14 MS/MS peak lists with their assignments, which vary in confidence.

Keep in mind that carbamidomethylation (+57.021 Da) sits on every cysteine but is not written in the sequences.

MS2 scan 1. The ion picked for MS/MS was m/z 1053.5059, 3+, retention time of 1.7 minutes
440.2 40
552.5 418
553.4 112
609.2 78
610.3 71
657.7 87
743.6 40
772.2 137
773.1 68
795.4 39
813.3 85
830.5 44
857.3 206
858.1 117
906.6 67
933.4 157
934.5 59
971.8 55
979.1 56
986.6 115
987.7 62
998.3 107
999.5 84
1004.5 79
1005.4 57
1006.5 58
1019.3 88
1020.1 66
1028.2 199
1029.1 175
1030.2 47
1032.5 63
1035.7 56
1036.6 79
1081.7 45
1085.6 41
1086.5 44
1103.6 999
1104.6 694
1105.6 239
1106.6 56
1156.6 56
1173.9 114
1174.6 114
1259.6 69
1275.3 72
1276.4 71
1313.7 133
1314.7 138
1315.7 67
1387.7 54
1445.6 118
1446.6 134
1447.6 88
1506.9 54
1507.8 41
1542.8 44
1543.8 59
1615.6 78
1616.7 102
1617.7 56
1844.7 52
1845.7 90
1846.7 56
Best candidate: QTTDYGFGQSTCVGIGGDPIPGSNFIDILK at M+1
Posterior probability: 50%
Lower-ranked matches: QTTDYGFGQ[+0.9840]STCVGIGGDPIPGSNFIDILK, probability 20%; Q[+0.9840]TTDYGFGQSTCVGIGGDPIPGSNFIDILK, probability 15%
Marked peaks, assuming the first:
1103.6 → y10
1104.6 → y10+i
552.5 → y10(2+)
857.3 → y17(2+)
1028.2 → b20(2+) or y20-18(2+)
1314.7 → y12+i
772.2 → y15(2+)
1313.7 → y12
1445.6 → b13
986.6 → y19(2+)
998.3 → b9
657.7 → y12(2+)
813.3 → b7
999.5 → b9+i
1615.6 → b15
609.2 → b5
1275.3 → y25(2+)
906.6 → y18(2+)
1006.5 → y9
1844.7 → b18
1542.8 → y15
1086.5 → y10-17
795.4 → b7-18

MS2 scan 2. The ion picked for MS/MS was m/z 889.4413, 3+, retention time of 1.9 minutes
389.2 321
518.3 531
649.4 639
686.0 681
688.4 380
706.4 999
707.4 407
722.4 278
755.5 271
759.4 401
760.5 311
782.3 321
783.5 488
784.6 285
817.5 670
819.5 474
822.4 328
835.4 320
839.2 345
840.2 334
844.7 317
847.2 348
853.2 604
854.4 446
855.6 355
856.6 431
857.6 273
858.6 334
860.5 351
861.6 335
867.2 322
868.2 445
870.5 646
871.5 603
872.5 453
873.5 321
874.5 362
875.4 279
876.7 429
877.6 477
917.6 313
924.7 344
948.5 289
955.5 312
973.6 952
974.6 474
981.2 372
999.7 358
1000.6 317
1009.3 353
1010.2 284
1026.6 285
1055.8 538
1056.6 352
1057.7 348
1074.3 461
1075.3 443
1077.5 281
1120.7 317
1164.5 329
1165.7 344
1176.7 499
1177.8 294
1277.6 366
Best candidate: AM[+15.9949]LQDIATLTGGTVISEEIGMELEK at M+1
Posterior probability: 65%
Marked peaks:
706.4 → y6
973.6 → b9
649.4 → y5
518.3 → y4
819.5 → y7
974.6 → b9+i
707.4 → y6+i
759.4 → b7
688.4 → b6
1277.6 → y11
1009.3 → b20(2+)
860.5 → b8
847.2 → y16(2+)
1164.5 → y10
389.2 → y3
948.5 → y8
1077.5 → y9

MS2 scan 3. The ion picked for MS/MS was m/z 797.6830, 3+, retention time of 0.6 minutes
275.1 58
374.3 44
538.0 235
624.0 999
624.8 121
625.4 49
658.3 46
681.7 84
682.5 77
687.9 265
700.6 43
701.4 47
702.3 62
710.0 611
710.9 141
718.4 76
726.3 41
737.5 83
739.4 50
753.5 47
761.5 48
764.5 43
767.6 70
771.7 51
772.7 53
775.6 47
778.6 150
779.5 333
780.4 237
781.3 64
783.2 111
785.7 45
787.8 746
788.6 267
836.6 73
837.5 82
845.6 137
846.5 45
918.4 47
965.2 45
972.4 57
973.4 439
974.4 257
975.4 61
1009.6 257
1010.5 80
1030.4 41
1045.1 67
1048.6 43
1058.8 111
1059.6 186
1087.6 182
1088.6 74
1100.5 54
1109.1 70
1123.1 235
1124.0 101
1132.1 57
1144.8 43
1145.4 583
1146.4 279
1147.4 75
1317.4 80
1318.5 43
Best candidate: TNDQQDRDGN[+0.9840]GDRAESWAVGAK
Posterior probability: 95%
Molecular formula: C95H147N33O40
Intensity explained: 55%
Marked peaks:
624.0 → y12(2+)
710.0 → y14(2+)
1145.4 → b10 or y21(2+)
973.4 → b8
687.9 → y19(3+)
974.4 → b8+i
1009.6 → b18(2+)
1123.1 → b21(2+)
538.0 → y10(2+)
1087.6 → b20(2+)
845.6 → y16(2+)
1058.8 → b19(2+)
681.7 → y13(2+) or y19-18(3+)
737.5 → b13(2+)
837.5 → b15(2+)
1317.4 → b12
718.4 → y7
767.6 → y15(2+)
702.3 → b6
275.1 → y3
772.7 → b14(2+)
918.4 → y9
374.3 → y4
1318.5 → b12+i
1030.4 → b9

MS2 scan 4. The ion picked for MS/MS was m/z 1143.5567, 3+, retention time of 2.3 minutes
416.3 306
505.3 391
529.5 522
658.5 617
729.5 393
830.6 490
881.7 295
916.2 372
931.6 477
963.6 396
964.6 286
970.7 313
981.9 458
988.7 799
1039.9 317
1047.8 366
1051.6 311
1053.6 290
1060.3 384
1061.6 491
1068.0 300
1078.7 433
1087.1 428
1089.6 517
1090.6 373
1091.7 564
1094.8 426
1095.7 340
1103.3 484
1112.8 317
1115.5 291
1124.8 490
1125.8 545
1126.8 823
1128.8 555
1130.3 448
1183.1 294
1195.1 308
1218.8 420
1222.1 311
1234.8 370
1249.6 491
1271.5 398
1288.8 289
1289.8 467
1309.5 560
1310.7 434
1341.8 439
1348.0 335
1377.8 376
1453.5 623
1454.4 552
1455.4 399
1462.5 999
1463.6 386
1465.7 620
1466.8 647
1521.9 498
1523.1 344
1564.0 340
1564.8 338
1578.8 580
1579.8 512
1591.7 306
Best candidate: FDEIPDFVQFAGVLADCTLAETGTTAELLQR at M+1
Posterior probability: 85%
Molecular formula: C152H235N37O51S
Intensity explained: 36%
Marked peaks:
1462.5 → y27(2+)
988.7 → y9
1466.8 → b13+i
1465.7 → b13
658.5 → y5
1578.8 → b14
529.5 → y4
1089.6 → y10
1579.8 → b14+i
830.6 → y7
931.6 → y8
1289.8 → y12
981.9 → y18(2+)
1218.8 → y11
729.5 → y6
505.3 → b4
1060.3 → y20(2+)
1090.6 → y10+i
416.3 → y3
881.7 → y16-17(2+)

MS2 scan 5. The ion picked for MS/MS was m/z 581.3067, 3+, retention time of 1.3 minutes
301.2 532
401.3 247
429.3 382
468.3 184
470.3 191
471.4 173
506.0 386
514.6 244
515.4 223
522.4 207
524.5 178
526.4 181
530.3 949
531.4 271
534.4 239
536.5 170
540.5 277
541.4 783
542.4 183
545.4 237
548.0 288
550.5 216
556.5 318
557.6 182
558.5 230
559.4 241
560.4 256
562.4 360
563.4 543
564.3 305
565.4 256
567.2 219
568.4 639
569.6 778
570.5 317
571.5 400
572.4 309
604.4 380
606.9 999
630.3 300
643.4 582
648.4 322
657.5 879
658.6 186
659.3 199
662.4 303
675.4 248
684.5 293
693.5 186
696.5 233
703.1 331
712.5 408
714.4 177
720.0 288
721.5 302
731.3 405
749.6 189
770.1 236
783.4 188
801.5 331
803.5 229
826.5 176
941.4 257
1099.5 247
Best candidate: N[+0.9840]GLACITPISALTQPGK
Posterior probability: 95%
Molecular formula: C75H128N20O25S
Intensity explained: 45%
Marked peaks:
606.9 → b12(2+)
530.3 → y5
657.5 → b13(2+)
541.4 → b11-18(2+)
643.4 → y6
301.2 → y3
712.5 → b14-18(2+)
731.3 → b7
429.3 → y4
801.5 → y8
648.4 → b13-18(2+)
721.5 → b14(2+)
630.3 → b6
684.5 → y13-18(2+)
531.4 → y5+i
941.4 → b9
401.3 → y8(2+)
1099.5 → b11
770.1 → b15(2+)
550.5 → b11(2+)
783.4 → y8-18
693.5 → y13(2+)
714.4 → y7

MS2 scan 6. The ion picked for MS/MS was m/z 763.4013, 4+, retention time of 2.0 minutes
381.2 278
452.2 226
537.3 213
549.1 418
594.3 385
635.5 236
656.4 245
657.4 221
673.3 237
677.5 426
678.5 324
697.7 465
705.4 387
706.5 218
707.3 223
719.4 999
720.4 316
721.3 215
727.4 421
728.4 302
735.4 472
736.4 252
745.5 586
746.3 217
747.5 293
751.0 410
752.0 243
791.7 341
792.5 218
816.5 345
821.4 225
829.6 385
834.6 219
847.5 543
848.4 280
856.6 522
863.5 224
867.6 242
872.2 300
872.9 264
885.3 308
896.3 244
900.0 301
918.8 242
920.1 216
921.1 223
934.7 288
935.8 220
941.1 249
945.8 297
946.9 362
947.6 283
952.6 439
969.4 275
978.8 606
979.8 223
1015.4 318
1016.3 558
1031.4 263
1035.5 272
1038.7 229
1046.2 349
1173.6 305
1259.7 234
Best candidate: MLLLDNLSDYIKPGMSVEAIQGIIASMK
Posterior probability: 90%
Molecular formula: C135H228N32O41S3
Intensity explained: 22%
Marked peaks:
719.4 → y7
847.5 → y8
549.1 → y5
1046.2 → b19(2+)
816.5 → y16(2+)
1015.4 → b9
720.4 → y7+i
945.8 → b17(2+)
848.4 → y8+i
1031.4 → y10
896.3 → b16(2+)
1259.7 → y12

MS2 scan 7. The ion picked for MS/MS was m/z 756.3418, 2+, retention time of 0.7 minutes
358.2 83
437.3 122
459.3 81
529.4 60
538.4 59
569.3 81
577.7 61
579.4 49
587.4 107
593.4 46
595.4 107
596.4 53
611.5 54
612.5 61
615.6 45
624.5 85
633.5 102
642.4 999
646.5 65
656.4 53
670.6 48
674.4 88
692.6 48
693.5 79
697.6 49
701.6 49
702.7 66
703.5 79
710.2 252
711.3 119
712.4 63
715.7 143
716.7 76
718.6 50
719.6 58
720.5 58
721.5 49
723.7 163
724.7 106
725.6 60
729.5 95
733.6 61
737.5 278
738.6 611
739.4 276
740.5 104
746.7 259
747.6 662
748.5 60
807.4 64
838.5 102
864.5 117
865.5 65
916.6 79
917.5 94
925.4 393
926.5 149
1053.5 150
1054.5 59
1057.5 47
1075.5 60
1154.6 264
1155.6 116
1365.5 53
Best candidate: DLETQSQDGTFE[+14.0157]K
Posterior probability: 90%
Molecular formula: C63H98N16O27
Intensity explained: 49%
Marked peaks:
642.4 → y11(2+)
747.6 → p-18(2+)
925.4 → y8
1154.6 → y10
1053.5 → y9
926.5 → y8+i
437.3 → y3
1155.6 → y10+i
595.4 → y5
587.4 → b5
633.5 → y11-18(2+)
838.5 → y7
917.5 → b8
674.4 → b6
358.2 → b3
569.3 → b5-18
459.3 → b4
1075.5 → b10
538.4 → y4
1054.5 → y9+i
1365.5 → b12
656.4 → b6-18
596.4 → y5+i
1057.5 → b10-18

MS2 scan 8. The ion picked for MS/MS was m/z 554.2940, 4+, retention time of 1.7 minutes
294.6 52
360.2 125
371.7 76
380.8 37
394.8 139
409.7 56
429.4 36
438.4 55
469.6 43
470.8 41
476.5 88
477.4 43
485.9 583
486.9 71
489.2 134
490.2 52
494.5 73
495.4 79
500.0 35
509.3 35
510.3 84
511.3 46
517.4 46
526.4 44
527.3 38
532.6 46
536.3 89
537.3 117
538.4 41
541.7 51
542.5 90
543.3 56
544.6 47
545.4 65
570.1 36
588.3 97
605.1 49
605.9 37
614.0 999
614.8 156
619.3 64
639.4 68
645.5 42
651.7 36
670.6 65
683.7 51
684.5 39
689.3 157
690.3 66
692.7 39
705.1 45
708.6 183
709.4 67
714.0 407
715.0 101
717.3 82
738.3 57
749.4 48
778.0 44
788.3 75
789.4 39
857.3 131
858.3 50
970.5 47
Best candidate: [+26.0157]-IFTEDGVSIPVTVIEVEANR
Posterior probability: 30%
Marked peaks:
614.0 → y11(2+)
714.0 → y13(2+)
689.3 → b6
394.8 → b7(2+)
489.2 → y4
857.3 → b8-18
360.2 → y3
588.3 → y5
717.3 → y6
788.3 → b7
690.3 → b6+i
490.2 → y4+i
858.3 → b8-18+i
970.5 → b9-18
517.4 → b4
789.4 → b7+i

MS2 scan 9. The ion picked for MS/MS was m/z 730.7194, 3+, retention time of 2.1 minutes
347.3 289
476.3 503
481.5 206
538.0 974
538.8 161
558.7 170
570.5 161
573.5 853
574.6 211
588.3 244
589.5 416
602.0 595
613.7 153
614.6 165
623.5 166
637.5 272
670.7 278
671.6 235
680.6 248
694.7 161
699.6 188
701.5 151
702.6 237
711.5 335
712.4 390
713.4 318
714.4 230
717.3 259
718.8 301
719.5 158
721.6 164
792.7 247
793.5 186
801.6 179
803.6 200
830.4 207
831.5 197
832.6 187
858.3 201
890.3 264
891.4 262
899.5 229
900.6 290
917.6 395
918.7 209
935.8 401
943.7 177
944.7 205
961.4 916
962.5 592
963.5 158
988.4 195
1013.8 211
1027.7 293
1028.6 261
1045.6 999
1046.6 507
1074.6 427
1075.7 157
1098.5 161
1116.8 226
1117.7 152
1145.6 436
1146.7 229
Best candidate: no reliable match

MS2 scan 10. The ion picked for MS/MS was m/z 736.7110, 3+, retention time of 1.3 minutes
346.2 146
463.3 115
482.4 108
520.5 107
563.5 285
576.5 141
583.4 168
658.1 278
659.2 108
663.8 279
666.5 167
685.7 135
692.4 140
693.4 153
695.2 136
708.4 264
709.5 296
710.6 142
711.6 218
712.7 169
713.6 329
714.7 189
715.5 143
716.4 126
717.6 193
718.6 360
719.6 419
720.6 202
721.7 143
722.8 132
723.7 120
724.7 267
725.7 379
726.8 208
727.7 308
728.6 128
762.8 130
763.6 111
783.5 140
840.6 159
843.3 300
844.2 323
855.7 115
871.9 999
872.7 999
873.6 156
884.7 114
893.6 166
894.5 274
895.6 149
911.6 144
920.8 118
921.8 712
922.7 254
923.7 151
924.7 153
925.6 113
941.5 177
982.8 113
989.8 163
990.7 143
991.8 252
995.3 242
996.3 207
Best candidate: IITIGSVVGTMGN[+0.9840]AGQANYAAAK
Posterior probability: 30%
Lower-ranked matches: IITIGSVVGTMGNAGQ[+0.9840]ANYAAAK, probability 20%; IITIGSVVGTMGNAGQAN[+0.9840]YAAAK, probability 20%
The site of the modification is ambiguous.
Marked peaks, assuming the first:
713.6 → y15(2+)
843.3 → b18(2+)
708.4 → y7
991.8 → y21(2+)
666.5 → b7-18
893.6 → y9
840.6 → b9
783.5 → b8
762.8 → y16(2+)
884.7 → y19(2+)

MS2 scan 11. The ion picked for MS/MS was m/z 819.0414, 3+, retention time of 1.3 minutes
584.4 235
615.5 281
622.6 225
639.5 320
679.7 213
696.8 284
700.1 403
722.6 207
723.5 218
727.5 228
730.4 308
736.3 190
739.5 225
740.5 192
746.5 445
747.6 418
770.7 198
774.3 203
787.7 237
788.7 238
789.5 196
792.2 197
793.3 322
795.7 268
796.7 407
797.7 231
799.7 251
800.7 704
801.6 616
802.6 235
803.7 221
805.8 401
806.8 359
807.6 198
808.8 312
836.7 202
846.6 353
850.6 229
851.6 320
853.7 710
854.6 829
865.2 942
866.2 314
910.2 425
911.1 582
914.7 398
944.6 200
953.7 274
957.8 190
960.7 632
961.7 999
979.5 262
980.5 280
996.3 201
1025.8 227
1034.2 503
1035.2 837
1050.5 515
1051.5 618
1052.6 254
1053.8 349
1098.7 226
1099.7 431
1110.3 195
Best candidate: AGEEFTIDVTFPEEYH[+15.9949]AENLK
Posterior probability: 45%
Lower-ranked matches: AGEEFTIDVTFP[+15.9949]EEYHAENLK, probability 20%
The site of the modification is ambiguous.
Marked peaks, assuming the first:
961.7 → y16(2+)
865.2 → b15(2+)
1035.2 → y17(2+)
854.6 → y14(2+)
911.1 → y15(2+)
1099.7 → y18(2+)
696.8 → y11(2+)
727.5 → y6
1098.7 → b19(2+)

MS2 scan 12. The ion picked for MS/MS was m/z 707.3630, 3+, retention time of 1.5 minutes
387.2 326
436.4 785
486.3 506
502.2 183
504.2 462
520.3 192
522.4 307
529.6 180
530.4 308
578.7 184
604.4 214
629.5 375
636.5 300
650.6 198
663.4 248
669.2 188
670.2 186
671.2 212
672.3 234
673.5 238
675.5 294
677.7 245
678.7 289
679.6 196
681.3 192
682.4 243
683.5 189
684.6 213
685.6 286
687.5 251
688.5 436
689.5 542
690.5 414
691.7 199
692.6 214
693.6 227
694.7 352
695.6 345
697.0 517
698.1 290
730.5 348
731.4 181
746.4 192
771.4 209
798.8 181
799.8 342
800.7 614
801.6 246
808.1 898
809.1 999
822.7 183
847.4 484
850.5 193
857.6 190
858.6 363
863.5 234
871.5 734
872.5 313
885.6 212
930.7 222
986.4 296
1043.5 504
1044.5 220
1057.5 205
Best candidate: EGAFVP[+15.9949]FVTLGDPGIEQSLK
Posterior probability: 35%
Marked peaks:
809.1 → y15(2+)
436.4 → y8(2+)
871.5 → y8
1043.5 → y10
504.2 → b5
629.5 → y12(2+)
858.6 → y16(2+)
872.5 → y8+i
530.4 → b10-18(2+)
522.4 → y10(2+)
986.4 → y9
863.5 → b8
1044.5 → y10+i
604.4 → y5
746.4 → b7-18
578.7 → y11(2+)

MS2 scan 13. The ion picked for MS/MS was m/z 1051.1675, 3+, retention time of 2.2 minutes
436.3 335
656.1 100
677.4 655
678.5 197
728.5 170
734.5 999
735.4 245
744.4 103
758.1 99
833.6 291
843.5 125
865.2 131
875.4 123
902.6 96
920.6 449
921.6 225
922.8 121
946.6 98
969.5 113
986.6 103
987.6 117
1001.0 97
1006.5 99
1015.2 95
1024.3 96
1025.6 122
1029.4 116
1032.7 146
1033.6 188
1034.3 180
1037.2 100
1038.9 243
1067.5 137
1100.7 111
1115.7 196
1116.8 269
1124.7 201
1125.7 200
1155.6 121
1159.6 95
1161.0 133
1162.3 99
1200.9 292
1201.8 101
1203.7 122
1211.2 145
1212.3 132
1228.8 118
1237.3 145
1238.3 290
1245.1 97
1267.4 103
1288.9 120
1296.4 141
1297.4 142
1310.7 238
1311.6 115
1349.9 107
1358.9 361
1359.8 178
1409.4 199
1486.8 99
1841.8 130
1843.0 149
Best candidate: SLLNQN[+0.9840]GDGYGGSLTYAIGEGYSVGGAITTSK
Posterior probability: 50%
Lower-ranked matches: SLLN[+0.9840]QNGDGYGGSLTYAIGEGYSVGGAITTSK, probability 10%; SLLNQ[+0.9840]NGDGYGGSLTYAIGEGYSVGGAITTSK, probability 10%
The site of the modification is ambiguous.
Marked peaks, assuming the first:
734.5 → y8
677.4 → y7
920.6 → y10
1358.9 → b28(2+)
436.3 → y4
833.6 → y9
1238.3 → b25(2+)
1116.8 → b22(2+)
735.4 → y8+i
921.6 → y10+i
1409.4 → b29(2+)
678.5 → y7+i
728.5 → b7
843.5 → b8
1203.7 → y25-18(2+)
1349.9 → b28-18(2+)
1006.5 → b20(2+)
902.6 → y10-18

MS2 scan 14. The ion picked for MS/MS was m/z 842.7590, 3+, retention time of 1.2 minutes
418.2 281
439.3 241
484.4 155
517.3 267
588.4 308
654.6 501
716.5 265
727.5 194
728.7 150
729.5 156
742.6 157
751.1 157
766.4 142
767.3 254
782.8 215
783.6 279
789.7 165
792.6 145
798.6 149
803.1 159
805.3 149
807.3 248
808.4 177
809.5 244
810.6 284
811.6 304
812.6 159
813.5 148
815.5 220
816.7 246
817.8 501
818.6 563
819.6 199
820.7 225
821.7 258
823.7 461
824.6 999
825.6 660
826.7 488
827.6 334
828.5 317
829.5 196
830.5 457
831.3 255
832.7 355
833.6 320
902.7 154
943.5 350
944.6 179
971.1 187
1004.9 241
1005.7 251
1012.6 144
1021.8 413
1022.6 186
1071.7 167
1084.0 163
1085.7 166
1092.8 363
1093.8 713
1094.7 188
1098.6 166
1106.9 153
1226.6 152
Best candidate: SILAVTNEPDVDQTVVQQAVQDR at M+1
Posterior probability: 45%
Lower-ranked matches: SILAVTNEPDVDQ[+0.9840]TVVQQAVQDR, probability 25%; SILAVTN[+0.9840]EPDVDQTVVQQAVQDR, probability 10%
Marked peaks, assuming the first:
1021.8 → y18(2+)
832.7 → b16-18(2+)
943.5 → y8
588.4 → y5
418.2 → y3
517.3 → y4
716.5 → y6
971.1 → y17(2+)
944.6 → y8+i
742.6 → b14(2+)
484.4 → b5
1106.9 → y20(2+)
1012.6 → a10 or y18-18(2+)

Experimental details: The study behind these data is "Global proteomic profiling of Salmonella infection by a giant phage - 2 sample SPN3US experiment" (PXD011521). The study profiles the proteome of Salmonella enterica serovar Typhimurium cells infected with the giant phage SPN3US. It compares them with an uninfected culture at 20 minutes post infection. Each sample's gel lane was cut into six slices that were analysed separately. The peptides result from digestion with trypsin. Instrument = LTQ Orbitrap Velos. Low-resolution MS/MS; allow 0.5 m/z on fragment masses.